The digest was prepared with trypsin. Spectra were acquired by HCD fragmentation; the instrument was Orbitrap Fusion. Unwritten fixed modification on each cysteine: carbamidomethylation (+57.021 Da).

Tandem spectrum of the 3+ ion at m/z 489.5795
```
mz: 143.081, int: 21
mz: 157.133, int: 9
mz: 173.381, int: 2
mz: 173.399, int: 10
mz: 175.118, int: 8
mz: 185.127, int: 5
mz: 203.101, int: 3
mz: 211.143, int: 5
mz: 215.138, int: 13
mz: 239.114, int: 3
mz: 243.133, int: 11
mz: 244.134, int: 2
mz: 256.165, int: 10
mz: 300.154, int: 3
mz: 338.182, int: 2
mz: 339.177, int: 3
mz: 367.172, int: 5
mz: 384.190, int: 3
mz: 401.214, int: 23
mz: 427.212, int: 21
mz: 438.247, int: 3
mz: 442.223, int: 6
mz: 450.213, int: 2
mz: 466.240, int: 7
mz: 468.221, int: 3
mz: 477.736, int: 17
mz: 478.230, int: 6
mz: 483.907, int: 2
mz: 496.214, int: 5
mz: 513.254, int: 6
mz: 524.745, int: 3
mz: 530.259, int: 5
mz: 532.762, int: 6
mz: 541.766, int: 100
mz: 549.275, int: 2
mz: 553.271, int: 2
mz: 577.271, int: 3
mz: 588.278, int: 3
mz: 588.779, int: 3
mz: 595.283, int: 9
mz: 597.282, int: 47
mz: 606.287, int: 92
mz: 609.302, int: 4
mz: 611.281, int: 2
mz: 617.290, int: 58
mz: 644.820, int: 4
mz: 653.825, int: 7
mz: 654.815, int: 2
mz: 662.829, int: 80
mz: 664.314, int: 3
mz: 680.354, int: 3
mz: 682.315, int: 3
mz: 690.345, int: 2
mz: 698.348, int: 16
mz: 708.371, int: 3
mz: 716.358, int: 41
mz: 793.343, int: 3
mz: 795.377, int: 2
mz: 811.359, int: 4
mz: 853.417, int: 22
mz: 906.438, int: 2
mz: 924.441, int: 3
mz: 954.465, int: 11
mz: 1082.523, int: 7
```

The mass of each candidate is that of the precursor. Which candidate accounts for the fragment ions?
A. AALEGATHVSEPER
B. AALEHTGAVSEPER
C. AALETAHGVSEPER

It is A, AALEGATHVSEPER. Matching b and y ions: 17 for A, 12 for B and 12 for C.

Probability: 99%
Fragment annotation: b2 (143.081), int(AL-CO) (157.133), y1 (175.118), int(AL) (185.127), int(LE-CO) (215.138), int(TH) (239.114), int(LE) (243.133), b3 (256.165), int(LEG) (300.154), int(THV) (338.182), int(GATH) (367.172), y3-NH3 (384.190), y3 (401.214), y7^2 (427.212), y12^3 (442.223), y8^2 (477.736), precursor-NH3^3 (483.907), y9^2 (513.254), y4 (530.259), y10-H2O^2 (532.762), y10^2 (541.766), y11-H2O^2 (597.282), y11^2 (606.287), y5 (617.290), y12-H2O^2 (653.825), y12^2 (662.829), y13^2 (698.348), y6 (716.358), y7 (853.417), y8 (954.465), y10 (1082.523)